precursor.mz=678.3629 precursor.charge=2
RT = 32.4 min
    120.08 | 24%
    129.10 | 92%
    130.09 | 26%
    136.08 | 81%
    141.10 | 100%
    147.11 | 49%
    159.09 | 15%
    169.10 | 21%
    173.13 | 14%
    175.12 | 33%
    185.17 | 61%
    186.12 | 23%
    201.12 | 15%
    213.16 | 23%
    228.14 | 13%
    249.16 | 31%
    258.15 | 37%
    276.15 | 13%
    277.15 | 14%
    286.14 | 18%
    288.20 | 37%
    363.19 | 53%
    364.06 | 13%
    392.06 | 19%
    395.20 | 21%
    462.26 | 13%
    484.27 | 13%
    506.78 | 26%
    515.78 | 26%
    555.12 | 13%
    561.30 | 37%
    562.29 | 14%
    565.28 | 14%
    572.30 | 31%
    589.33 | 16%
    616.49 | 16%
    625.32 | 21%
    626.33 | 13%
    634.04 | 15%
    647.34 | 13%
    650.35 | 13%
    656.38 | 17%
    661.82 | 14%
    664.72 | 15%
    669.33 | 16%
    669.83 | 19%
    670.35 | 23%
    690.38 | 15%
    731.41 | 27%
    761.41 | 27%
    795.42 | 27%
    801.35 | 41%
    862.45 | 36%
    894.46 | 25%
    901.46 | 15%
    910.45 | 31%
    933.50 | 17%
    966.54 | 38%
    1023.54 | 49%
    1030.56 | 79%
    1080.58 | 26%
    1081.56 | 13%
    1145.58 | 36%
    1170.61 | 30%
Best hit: K(+57.02)FLDGIYVSEK 0.70; else (+57.02)-KFLDGIYVSEK 0.20
Protein's organism: Homo sapiens
Measured neutral mass: 1354.711 Da
Ion assignments for the leading candidate: 120.08 immonium F, 129.10 y1-H2O+, 130.09 y1-NH3+, 136.08 immonium Y, 147.11 y1+, 258.15 y2-H2O+, 276.15 y2+, 286.14 int LDG, 363.19 y3+, 462.26 y4+, 561.30 b4+, 625.32 y5+, 731.41 b6+, 795.42 y7+, 894.46 b7+, 910.45 y8+, 1023.54 y9+, 1080.58 b9+, 1170.61 y10+

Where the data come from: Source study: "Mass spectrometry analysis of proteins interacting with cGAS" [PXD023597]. The sample originates from Homo sapiens. Experimental condition: strain: HEK293A; material: cell lysate immunoprecipitate; extract: S-protein agarose pull-down, SDS-PAGE gel slices, trypsin digest. Proteolysis was carried out with trypsin. Acquired on LTQ Orbitrap Elite with HCD.